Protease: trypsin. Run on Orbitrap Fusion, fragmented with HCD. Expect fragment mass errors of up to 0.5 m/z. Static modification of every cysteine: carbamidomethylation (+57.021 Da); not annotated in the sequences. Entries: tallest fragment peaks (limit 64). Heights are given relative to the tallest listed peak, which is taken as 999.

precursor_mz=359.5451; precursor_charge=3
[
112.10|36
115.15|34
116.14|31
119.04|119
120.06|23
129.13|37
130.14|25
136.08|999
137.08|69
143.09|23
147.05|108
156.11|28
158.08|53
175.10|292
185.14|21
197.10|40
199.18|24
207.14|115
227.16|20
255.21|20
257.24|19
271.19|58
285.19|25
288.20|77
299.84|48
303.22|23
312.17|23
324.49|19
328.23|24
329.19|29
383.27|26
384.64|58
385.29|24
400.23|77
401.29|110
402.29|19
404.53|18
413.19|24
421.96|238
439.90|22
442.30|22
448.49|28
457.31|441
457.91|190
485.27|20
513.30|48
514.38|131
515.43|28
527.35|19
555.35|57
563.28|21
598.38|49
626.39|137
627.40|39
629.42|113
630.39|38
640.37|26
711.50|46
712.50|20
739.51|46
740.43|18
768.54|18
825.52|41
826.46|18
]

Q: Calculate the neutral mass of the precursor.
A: Taking the proton mass 1.00728 off the m/z and then multiplying by 3 gives 1075.613 Da.

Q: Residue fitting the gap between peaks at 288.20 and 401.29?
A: The separation is 113.09, consistent with leucine or isoleucine (L/I) at residue mass 113.08.

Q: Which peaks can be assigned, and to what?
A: 136.08 [Y immonium], 457.31 [y8^2], 175.10 [y1], 421.96 [y7^2], 514.38 [y4], 207.14 [a2], 629.42 [y5], 401.29 [y3], 147.05 [b3^2], 288.20 [y2], 271.19 [y2-17], 158.08 [y1-17], 630.39 [y5+i], 515.43 [y4+i], 383.27 [y3-18], 563.28 [b5], 402.29 [y3+i]

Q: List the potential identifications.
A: YAGRDILIR
Conf.: high